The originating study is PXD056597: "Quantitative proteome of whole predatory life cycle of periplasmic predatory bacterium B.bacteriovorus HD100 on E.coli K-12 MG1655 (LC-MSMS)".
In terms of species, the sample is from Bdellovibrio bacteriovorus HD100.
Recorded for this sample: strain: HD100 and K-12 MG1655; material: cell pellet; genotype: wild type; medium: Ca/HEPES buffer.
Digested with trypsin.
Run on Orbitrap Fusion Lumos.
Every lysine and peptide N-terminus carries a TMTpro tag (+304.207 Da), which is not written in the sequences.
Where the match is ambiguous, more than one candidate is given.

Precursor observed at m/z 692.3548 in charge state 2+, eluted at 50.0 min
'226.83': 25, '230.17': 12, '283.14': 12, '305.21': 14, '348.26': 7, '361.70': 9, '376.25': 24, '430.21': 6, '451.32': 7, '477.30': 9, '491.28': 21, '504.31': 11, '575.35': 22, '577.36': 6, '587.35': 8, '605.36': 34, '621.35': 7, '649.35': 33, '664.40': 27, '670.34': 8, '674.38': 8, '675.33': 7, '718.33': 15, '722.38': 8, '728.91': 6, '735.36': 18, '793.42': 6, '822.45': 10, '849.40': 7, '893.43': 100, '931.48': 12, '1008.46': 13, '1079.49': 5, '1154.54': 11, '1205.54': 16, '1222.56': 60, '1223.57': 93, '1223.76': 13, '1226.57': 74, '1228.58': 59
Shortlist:
1. ADGTPGQFMR (highly likely)
Mods: only the fixed ones; Mass error: +1.0 ppm; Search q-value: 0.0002; From protein: AroE protein (aroE, Q6MMW5); Location: 10-19; Neutral mass: 1382.695 Da; Stretches of unproven order: G3-T4, P5-Q7, F8-R10
Peak annotations:
int(PGQ): 283.14
intact tag: 305.21
a1: 348.26
b1: 376.25
int(PGQF): 430.21
b2: 491.28
a4: 621.35
b4: 649.35
y6-17: 718.33
y6: 735.36
y8: 893.43
b7: 931.48
y9: 1008.46